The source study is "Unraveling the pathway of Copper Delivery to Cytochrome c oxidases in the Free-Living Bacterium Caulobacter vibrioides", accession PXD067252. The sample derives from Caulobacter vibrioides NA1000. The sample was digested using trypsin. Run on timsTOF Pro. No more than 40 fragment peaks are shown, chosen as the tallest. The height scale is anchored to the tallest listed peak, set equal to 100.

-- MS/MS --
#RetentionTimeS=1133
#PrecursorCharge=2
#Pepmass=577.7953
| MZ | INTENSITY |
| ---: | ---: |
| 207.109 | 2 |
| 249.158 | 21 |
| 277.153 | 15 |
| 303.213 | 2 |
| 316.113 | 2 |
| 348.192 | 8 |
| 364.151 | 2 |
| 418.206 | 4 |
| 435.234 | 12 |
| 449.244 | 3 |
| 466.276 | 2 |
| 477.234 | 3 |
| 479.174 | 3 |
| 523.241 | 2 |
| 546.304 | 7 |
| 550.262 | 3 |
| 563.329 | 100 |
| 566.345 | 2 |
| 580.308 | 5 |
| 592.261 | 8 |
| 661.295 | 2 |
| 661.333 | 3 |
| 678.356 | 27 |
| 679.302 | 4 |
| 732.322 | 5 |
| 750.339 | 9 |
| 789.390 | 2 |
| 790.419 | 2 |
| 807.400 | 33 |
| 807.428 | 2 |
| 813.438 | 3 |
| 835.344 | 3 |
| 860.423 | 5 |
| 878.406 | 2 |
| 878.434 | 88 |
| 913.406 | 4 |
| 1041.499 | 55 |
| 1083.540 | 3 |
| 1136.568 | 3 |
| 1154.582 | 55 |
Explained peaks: 303.213 is y(2), 466.276 is y(3), 563.329 is y(4), 678.356 is y(5), 807.400 is y(6), 878.434 is y(7), 1041.499 is y(8), 277.153 is b(2), 348.192 is b(3), 477.234 is b(4), 592.261 is b(5), 546.304 is y(4)-NH3, 661.333 is y(5)-NH3, 789.390 is y(6)-H2O, 860.423 is y(7)-H2O, 249.158 is a(2), 1154.582 is p, 316.113 is internal AED, 364.151 is internal YAE, 479.174 is internal YAED
Proposed peptide: IYAEDPYRK (confidence 99%)
Modified residues: none
Calculated monoisotopic mass: 1153.5768 Da
Matched intensity: 86%
Bond coverage: 7 of 8
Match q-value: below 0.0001
Protein: propionyl-CoA carboxylase (CCNA_02261, A0A0H3CA85)
Neutral mass: 1153.576 Da